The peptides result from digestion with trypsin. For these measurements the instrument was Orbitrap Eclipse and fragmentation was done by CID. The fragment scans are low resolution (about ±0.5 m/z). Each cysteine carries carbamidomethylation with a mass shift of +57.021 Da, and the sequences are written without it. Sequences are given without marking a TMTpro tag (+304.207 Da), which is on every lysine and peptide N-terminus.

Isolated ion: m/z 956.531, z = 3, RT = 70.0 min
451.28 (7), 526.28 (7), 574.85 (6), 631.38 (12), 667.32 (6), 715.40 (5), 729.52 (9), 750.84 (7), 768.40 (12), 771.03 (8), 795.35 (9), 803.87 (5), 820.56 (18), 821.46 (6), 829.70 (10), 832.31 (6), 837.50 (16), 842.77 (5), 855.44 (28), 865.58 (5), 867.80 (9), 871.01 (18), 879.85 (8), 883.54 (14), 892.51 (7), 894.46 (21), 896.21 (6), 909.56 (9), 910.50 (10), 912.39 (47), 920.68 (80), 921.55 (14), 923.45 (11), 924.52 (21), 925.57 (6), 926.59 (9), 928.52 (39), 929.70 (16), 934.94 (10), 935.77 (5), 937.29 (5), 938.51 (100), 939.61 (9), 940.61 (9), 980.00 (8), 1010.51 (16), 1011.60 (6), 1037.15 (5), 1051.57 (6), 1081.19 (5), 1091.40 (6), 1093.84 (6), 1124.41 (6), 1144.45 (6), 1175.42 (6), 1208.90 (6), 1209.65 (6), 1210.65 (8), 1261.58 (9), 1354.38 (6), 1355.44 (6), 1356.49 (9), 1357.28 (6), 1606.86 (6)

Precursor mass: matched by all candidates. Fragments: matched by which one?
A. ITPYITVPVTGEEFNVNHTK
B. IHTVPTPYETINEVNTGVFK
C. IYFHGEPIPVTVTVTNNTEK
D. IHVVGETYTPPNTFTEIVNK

C
The counts of b and y ions that match are 5 for A, 5 for B, 22 for C and 3 for D.

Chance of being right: 99%
Assigned peaks:
mz,ion
451.28,y1
526.28,b6 2+
574.85,b7 2+
631.38,b8 2+
729.52,b10 2+
771.03,b11-H2O 2+
795.35,y4
803.87,y12 2+
820.56,b12-H2O 2+
829.70,b12 2+
837.50,a4
865.58,b4
871.01,b13-H2O 2+
879.85,b13 2+
892.51,y5-NH3
894.46,a5
909.56,y5
920.68,b14-H2O 2+
980.00,b15 2+
1010.51,y6
1011.60,y6 isotope
1037.15,b16 2+
1051.57,b6
1210.65,y8
1261.58,b8
1606.86,y12